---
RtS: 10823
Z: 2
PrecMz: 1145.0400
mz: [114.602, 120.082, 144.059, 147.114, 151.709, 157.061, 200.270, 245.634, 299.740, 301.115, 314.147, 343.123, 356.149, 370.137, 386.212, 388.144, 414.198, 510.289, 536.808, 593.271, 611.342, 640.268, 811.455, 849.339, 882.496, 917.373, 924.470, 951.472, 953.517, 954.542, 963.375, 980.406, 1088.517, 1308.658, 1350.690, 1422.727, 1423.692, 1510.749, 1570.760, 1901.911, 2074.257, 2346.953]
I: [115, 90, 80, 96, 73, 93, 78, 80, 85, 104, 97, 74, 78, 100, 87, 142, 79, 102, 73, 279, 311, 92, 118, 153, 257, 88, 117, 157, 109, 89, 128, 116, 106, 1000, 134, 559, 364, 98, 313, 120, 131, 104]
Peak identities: 147.11 [y1 +K] | 510.29 [y4 +SYL] | 611.34 [y5 +T] | 811.46 [y7 +TV] | 882.50 [y8 +A] | 953.52 [y9 +A] | 1308.66 [y12 +PEE] | 1423.69 [y13 +N[+0.9840]] | 1570.76 [y14 +F] | 1901.91 [y17 +PSF] | 951.47 [y17(2+)] | 301.12 [b3 +EGN] | 388.14 [b4 +S] | 370.14 [b4-18] | 849.34 [b8-17] | 963.38 [b9-18] | 120.08 [immonium F]
Top hit: EGNSPSFFN[+0.9840]PEEAATVTSYLK (probable, 90%)
Modifications: deamidation on N9 | Calculated mass: 2288.0485 Da | Precursor error: +7.4 ppm | Cleavages seen: 11 of 20 | Protein: Helicase MOV-10 (MOV10, Q9HCE1) | Residues: 788-808 | Taxon: Homo sapiens | Observed mass: 2288.065 Da

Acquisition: The biological source of the sample is Homo sapiens. Experimental condition: strain: MCF7; material: cell line. Protease for the digest: trypsin. These are HCD spectra.